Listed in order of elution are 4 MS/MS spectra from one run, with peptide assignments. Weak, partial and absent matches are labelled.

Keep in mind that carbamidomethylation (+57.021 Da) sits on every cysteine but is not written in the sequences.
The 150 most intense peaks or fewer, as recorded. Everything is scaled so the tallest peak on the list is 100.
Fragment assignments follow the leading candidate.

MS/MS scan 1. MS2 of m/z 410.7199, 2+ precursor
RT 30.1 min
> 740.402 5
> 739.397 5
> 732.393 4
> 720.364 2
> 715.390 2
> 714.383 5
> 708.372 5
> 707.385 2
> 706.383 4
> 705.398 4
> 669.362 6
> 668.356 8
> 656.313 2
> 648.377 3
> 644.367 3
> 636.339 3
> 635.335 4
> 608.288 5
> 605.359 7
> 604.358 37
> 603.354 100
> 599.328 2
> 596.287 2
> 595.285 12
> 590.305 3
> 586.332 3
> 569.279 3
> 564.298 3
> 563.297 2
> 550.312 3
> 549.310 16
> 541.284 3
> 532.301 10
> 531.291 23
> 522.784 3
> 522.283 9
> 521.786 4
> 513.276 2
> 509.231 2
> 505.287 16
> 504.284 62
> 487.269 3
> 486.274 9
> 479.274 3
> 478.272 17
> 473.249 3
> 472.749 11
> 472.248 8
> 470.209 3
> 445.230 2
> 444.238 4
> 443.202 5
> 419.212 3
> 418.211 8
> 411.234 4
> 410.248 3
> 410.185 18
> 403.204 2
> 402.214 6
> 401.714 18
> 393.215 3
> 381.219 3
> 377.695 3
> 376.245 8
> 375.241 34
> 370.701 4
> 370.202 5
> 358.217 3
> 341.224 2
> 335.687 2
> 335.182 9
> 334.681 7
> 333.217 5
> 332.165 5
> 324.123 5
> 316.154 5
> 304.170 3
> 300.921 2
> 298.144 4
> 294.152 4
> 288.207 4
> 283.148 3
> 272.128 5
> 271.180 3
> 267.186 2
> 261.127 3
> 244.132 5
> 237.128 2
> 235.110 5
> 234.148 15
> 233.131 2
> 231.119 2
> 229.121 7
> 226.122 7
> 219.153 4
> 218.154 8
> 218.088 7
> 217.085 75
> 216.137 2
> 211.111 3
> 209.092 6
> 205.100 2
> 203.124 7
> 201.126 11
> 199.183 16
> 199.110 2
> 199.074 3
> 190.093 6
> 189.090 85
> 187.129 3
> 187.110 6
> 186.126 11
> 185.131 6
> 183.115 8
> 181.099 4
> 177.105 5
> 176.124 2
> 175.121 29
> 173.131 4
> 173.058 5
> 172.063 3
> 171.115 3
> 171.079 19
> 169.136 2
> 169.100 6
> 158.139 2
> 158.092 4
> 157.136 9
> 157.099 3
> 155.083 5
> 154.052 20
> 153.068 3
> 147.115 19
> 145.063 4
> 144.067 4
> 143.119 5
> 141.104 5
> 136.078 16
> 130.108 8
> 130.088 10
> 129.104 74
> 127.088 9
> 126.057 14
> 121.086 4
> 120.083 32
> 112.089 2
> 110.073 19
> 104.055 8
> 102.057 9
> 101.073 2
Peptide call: no reliable match

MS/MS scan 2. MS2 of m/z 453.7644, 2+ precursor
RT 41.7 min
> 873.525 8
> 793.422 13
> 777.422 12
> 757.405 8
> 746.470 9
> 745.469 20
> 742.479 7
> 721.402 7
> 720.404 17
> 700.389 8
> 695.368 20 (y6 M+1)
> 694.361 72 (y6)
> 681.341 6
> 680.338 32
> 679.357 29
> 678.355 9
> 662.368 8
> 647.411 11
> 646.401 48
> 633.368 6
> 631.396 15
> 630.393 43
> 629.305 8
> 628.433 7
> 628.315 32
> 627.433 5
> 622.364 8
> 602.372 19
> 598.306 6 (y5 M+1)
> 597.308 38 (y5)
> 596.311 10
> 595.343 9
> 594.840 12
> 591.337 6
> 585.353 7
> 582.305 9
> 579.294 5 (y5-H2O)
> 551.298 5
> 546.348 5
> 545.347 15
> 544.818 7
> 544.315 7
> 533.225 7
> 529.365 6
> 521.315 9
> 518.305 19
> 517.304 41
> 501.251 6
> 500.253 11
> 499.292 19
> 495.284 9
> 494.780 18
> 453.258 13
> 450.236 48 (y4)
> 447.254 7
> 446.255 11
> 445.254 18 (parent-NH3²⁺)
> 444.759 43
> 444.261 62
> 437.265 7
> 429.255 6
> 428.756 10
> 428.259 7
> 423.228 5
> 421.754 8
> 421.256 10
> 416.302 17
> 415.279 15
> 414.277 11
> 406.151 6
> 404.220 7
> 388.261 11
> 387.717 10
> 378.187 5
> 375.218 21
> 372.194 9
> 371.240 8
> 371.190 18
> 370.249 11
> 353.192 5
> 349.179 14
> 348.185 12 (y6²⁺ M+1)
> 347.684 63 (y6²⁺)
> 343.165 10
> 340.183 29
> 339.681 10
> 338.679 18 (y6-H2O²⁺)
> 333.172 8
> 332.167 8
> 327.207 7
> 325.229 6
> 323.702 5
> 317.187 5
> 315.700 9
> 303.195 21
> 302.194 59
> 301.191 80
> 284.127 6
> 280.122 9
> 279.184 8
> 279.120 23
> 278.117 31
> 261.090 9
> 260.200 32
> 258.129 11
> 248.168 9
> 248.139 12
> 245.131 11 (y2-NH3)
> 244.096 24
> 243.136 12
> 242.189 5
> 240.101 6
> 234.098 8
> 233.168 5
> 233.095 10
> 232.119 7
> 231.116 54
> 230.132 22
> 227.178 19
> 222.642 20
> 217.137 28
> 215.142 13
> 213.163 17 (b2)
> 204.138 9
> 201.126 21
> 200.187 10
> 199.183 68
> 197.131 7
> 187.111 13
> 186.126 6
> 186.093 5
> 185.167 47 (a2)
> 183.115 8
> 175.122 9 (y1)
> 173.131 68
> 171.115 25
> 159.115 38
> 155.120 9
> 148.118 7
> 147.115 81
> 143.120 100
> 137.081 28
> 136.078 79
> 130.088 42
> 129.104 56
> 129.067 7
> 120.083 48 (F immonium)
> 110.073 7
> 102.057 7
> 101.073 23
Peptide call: VLPFTSSR 90% / QFLEQIK at M+1 5%
Another sequence also explains some of the peaks.
Modifications: none | Molecular formula: C41H67N11O12
Likely co-fragmented peptide: GLTVDQVTELRK, charge 3, m/z 453.60; its peaks: y1 = 147.115, b2 = 171.115, y3 = 416.302, y4 = 545.347, y5 = 646.401, y6 = 745.469, y7 = 873.525

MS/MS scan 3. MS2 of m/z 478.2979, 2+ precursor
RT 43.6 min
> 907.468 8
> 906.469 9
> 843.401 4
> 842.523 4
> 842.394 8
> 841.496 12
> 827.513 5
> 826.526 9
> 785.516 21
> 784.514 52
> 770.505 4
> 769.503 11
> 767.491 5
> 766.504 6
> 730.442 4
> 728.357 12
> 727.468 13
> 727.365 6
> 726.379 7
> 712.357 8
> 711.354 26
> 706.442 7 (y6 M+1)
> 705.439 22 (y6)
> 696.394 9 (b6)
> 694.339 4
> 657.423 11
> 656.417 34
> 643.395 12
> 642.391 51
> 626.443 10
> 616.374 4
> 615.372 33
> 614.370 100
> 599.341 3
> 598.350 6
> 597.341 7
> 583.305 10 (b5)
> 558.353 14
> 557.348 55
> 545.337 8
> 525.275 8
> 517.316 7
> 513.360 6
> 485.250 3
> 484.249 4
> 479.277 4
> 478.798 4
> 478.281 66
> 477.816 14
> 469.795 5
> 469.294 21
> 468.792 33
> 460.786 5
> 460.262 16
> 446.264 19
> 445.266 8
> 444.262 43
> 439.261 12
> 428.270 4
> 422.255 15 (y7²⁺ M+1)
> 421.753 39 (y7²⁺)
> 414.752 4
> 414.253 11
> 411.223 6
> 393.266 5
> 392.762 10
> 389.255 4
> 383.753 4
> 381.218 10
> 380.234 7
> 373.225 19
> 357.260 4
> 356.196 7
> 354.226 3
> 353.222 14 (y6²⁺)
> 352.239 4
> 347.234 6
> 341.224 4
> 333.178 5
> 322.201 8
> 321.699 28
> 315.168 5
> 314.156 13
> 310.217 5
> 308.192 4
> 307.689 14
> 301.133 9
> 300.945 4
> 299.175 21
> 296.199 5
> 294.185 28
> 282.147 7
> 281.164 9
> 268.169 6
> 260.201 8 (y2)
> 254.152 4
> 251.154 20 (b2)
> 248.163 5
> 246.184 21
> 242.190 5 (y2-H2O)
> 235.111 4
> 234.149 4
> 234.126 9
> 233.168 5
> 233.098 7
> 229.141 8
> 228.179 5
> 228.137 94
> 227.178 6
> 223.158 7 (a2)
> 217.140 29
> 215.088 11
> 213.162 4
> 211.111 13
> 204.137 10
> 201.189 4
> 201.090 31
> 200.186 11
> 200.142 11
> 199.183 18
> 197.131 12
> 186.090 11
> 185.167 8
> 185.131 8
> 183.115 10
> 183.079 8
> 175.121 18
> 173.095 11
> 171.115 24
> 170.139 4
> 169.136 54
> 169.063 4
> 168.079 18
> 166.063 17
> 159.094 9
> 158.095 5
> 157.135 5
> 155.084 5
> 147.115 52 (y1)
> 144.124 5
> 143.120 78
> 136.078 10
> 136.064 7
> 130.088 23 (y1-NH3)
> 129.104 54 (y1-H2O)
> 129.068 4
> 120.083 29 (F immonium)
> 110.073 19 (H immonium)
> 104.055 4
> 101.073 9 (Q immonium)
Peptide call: IHGFQLLK 75% / other 25%

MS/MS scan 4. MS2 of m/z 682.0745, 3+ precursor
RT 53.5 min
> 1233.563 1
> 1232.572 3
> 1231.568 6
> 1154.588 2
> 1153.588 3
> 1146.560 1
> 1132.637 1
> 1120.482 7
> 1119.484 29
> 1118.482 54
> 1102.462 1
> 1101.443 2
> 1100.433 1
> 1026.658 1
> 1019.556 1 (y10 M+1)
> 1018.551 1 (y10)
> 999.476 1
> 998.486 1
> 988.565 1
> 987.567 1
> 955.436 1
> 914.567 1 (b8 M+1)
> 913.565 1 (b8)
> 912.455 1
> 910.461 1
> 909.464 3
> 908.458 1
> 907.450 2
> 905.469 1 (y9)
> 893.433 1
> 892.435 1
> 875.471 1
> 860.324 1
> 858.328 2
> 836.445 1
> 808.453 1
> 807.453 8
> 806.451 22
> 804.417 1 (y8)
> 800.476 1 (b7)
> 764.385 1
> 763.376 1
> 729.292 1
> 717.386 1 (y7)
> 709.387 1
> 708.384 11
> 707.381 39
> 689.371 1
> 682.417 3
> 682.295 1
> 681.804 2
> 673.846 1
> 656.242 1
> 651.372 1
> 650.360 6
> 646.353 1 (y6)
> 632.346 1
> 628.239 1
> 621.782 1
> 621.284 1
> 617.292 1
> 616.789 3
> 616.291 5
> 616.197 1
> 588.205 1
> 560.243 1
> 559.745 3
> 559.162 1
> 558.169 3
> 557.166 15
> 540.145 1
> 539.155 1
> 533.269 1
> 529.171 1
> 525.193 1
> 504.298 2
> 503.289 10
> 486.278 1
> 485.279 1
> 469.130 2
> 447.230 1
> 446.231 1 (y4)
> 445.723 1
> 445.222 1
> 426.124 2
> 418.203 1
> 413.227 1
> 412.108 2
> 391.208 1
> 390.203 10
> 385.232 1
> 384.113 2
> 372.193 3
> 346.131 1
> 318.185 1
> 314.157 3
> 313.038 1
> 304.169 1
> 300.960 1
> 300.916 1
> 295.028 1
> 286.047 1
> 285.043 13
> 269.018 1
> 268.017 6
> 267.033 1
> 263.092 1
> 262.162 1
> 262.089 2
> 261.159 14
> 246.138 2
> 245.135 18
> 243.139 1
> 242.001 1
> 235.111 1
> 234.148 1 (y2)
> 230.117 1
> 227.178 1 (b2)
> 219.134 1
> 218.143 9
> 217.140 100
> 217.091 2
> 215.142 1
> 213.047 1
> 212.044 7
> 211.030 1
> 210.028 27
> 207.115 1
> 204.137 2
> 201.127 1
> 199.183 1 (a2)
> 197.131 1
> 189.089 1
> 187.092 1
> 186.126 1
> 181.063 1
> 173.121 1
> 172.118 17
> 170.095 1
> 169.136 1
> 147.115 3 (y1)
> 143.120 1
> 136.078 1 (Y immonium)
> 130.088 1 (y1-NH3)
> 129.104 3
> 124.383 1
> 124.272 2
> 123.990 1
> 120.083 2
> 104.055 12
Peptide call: ILYKPNALILTSAISPDSK 30% / other 70%

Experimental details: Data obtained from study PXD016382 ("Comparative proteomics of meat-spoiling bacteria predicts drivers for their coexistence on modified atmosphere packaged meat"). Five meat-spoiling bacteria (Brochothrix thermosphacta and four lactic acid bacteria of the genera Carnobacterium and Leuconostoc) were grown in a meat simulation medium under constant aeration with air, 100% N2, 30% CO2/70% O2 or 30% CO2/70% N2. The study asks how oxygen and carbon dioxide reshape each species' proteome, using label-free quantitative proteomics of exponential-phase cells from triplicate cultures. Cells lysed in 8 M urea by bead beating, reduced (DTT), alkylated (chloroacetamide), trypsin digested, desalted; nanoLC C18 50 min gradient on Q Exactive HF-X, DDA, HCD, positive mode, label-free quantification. Sample details: material: bacterial cells; medium: meat simulation medium; time: exponential growth phase. Digestion protease: trypsin. Run on Q Exactive HF-X, fragmented with HCD.